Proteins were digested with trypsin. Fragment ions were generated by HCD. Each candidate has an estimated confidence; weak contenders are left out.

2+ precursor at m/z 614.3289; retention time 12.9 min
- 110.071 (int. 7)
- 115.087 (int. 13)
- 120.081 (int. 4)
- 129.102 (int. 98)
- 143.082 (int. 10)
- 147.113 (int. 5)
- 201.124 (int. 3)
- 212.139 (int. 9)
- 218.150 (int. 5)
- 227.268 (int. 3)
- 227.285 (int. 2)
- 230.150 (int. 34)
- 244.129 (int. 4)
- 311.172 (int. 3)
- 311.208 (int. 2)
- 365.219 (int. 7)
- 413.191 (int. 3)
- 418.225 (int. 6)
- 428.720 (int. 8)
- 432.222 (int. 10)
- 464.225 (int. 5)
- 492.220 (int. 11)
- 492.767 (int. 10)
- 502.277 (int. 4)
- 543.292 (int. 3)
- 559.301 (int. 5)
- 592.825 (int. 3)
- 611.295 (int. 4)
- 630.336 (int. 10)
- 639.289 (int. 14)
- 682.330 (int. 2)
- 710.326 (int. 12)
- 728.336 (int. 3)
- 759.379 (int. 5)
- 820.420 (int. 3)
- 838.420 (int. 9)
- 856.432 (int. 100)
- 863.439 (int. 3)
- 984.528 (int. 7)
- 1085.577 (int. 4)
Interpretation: [+43.0058]-VTKPEAGHFAK
Conf.: very likely, 85%
Elemental formula: C55H86N16O16
Precursor mass error: +2.0 ppm
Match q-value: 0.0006
Neutral mass: 1226.643 Da
Residues whose order the peaks leave open: none
What each peak is: 147.113 -> y1, 218.150 -> y2, 365.219 -> y3, 502.277 -> y4, 559.301 -> y5, 630.336 -> y6, 759.379 -> y7, 856.432 -> y8, 428.720 -> y8^2, 984.528 -> y9, 492.767 -> y9^2, 1085.577 -> y10, 543.292 -> y10^2, 143.082 -> b1, 244.129 -> b2, 863.439 -> b8, 432.222 -> b8^2, 129.102 -> y1-18, 201.124 -> y2-17, 838.420 -> y8-18, 115.087 -> a1, 212.139 -> internal TK-18, 230.150 -> internal TK, 413.191 -> internal AGHF, 492.220 -> internal PEAGH, 639.289 -> internal PEAGHF, 110.071 -> imm(H), 120.081 -> imm(F)